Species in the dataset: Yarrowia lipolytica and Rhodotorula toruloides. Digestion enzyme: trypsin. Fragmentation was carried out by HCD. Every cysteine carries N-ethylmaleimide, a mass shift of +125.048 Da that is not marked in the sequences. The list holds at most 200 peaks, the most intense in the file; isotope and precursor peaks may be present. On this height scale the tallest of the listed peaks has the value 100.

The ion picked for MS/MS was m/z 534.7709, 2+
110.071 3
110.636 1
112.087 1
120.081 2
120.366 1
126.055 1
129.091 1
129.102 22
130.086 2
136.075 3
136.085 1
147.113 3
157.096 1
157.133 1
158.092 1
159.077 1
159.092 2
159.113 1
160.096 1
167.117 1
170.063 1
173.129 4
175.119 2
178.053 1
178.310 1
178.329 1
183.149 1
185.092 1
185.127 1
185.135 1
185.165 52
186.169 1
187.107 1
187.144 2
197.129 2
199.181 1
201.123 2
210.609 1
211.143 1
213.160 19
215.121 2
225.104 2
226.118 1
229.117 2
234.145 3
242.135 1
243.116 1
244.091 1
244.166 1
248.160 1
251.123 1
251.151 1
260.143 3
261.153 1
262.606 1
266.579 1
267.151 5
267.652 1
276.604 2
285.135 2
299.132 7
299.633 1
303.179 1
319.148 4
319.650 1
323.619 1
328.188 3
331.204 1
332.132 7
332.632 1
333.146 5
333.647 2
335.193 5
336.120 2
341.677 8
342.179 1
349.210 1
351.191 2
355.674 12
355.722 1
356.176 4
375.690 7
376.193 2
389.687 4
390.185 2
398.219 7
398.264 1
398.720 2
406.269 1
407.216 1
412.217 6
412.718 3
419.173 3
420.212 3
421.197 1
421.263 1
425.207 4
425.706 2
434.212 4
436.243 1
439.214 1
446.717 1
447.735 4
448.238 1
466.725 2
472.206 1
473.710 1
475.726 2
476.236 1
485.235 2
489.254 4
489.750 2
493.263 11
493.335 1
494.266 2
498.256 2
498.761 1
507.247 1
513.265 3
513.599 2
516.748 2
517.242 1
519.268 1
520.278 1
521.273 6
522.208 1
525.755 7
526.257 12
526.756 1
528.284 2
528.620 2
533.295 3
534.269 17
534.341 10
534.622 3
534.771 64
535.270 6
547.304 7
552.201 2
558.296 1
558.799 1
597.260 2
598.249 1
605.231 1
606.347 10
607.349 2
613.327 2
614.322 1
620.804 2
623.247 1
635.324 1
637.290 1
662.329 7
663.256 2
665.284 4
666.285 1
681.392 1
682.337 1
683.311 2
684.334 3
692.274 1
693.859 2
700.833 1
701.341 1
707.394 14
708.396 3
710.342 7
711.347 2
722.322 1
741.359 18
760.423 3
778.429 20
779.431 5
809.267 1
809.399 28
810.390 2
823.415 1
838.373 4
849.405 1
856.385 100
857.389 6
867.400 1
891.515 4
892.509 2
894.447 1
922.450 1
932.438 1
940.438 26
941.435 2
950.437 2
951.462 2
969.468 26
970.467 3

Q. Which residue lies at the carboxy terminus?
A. It is lysine (K).

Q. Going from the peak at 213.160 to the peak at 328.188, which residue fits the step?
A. It works out to 115.028, which fits aspartate (D) (residue mass 115.027).

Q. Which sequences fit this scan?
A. VLDGYWTSK (prob. 0.99)

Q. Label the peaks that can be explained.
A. 129.102 [y1-18], 130.086 [y1-17], 136.075 [imm. Y], 147.113 [y1], 159.092 [imm. W], 185.165 [a2], 186.169 [a2+i], 201.123 [internal LD-28], 213.160 [b2], 229.117 [internal LD], 234.145 [y2], 328.188 [b3], 335.193 [y3], 336.120 [internal DGY], 476.236 [y8-18(2+)], 485.235 [y8(2+)], 521.273 [y4], 526.257 [precursor-17(2+)], 526.756 [precursor-17(2+)+i], 534.771 [precursor(2+)], 535.270 [precursor(2+)+i], 684.334 [y5], 741.359 [y6], 838.373 [y7-18], 856.385 [y7], 857.389 [y7+i], 951.462 [y8-18], 969.468 [y8], 970.467 [y8+i]

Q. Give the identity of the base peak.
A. The peak at m/z 856.385 belongs to y7, i.e. the last 7 residues (DGYWTSK), charge 1+.

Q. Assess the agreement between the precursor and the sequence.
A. theoretical_mz=534.7717; error=-1.4 ppm.

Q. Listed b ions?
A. b2 and b3.